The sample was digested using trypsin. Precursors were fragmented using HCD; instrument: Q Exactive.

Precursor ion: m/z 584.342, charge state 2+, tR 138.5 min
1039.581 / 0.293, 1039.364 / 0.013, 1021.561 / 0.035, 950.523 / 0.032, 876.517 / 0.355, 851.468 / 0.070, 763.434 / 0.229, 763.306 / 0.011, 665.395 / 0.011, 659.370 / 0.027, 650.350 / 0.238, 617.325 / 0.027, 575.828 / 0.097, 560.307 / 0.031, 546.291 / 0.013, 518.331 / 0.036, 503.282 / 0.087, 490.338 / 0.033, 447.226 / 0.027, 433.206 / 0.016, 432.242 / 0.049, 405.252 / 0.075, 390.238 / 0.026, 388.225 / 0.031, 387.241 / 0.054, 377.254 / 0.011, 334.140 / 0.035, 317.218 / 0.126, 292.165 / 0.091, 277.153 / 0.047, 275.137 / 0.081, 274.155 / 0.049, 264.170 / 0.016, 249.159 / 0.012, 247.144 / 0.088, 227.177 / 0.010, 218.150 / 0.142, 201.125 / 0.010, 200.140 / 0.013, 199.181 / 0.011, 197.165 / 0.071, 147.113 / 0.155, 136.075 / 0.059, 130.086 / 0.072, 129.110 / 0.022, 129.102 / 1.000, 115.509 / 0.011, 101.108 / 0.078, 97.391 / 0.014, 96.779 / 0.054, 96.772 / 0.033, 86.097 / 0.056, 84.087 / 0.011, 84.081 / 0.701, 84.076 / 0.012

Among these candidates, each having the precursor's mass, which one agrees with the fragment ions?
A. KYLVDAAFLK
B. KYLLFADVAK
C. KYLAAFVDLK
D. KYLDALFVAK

Answer: B
Matches among the b and y ions: 7 for A, 15 for B, 7 for C and 11 for D.

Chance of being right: 99%
Peak assignments: y1 (147.113); y2 (218.150); y3 (317.218); y4 (432.242); y5 (503.282); y6 (650.350); y7 (763.434); y8 (876.517); y9 (1039.581); b2 (292.165); b3 (405.252); b4 (518.331); b5 (665.395); b7 (851.468); b9 (1021.561); y1-H2O (129.102); y1-NH3 (130.086); y2-H2O (200.140); y2-NH3 (201.125); b2-H2O (274.155); b2-NH3 (275.137); b3-H2O (387.241); b3-NH3 (388.225); a1 (101.108); a2 (264.170); a3 (377.254); a4 (490.338); prec-NH3²⁺ (575.828); internal LL-CO (199.181); internal LL (227.177); internal YL-CO (249.159); internal YL (277.153); internal FAD (334.140); internal YLL (390.238); internal FADV (433.206); internal LFAD (447.226); immonium K-NH3 (84.081); immonium L/I (86.097); immonium Y (136.075)